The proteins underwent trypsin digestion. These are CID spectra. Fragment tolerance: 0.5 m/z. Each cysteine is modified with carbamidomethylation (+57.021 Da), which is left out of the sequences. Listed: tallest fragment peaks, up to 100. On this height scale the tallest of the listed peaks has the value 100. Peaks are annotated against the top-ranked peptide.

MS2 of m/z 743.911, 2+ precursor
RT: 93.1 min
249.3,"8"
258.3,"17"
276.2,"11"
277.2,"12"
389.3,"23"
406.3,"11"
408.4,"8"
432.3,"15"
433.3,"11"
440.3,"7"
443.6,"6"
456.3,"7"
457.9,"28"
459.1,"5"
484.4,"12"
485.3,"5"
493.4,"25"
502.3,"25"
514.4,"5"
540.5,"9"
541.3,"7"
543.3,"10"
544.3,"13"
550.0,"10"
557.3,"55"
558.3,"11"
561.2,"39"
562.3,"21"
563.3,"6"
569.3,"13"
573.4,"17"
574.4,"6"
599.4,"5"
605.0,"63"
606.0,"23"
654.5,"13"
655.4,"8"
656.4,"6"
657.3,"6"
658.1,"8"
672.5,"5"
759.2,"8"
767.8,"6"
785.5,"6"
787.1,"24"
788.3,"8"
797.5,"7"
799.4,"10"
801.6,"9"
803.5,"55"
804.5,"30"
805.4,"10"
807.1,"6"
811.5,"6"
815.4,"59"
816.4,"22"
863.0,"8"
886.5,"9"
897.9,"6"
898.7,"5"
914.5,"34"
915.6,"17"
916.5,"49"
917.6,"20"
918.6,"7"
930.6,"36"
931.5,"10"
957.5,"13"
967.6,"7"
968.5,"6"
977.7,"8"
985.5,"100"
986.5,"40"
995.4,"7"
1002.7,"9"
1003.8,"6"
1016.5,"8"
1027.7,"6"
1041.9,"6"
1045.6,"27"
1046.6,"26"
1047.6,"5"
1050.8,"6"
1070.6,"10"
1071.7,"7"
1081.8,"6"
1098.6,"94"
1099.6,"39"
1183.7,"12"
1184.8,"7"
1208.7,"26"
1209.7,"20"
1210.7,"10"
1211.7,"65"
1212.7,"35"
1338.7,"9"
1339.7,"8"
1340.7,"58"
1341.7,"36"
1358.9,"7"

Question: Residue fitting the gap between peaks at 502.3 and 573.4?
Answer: Observed 71.1, residue mass 71.0, matched to alanine (A).

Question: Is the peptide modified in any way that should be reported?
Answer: No modifications to list.

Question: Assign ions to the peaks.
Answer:
mz,ion
985.5,b9
1098.6,b10
1211.7,b11
815.4,b7
1340.7,b12
557.3,b5
986.5,b9 M+1
1099.6,b10 M+1
1341.7,b12 M+1
930.6,y8
1212.7,b11 M+1
914.5,b8
457.9,b8(2+)
1045.6,y9
502.3,y4
493.4,b9(2+)
389.3,y3
816.4,b7 M+1
573.4,y5
258.3,y2-H2O
915.6,b8 M+1
654.5,y6-H2O
484.4,y4-H2O or b9-H2O(2+)
1183.7,a11
276.2,y2
558.3,b5 M+1
1070.6,a10
550.0,b10(2+)
931.5,y8 M+1
801.6,y7
886.5,a8
967.6,b9-H2O
797.5,b7-H2O
574.4,y5 M+1
1027.7,y9-H2O
672.5,y6

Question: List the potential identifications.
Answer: RALTDEEVALLEK, near certain